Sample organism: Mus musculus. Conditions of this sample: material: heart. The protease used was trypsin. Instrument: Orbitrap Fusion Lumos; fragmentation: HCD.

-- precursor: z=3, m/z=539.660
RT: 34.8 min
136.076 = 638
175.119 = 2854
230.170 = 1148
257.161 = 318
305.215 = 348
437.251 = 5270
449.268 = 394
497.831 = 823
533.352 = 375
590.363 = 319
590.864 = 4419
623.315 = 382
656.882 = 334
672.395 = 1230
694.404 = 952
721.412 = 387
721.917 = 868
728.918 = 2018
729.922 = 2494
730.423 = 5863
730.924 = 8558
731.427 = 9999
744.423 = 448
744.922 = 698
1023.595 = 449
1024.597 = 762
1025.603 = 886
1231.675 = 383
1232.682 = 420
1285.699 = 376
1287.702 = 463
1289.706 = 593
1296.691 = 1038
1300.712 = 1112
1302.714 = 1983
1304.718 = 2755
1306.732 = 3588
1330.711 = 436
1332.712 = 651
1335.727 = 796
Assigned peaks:
- 136.076: imm Y
- 175.119: y1
- 257.161: y2-NH3
- 305.215: tag ion
- 437.251: y3
- 449.268: b2
- 497.831: b4^2
- 533.352: b5^2
- 590.864: b6^2
- 623.315: y5
- 672.395: b7^2
Likeliest peptide: (tmtpro)-GSLK(tmtpro)ADYVR (prob. 0.99)
Molecular formula: C60[13C]14H123N15[15N]4O20; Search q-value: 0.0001; From protein: Myosin regulatory light chain 2, ventricular/cardiac muscle isoform (Myl2, P51667); Position in protein: 112-120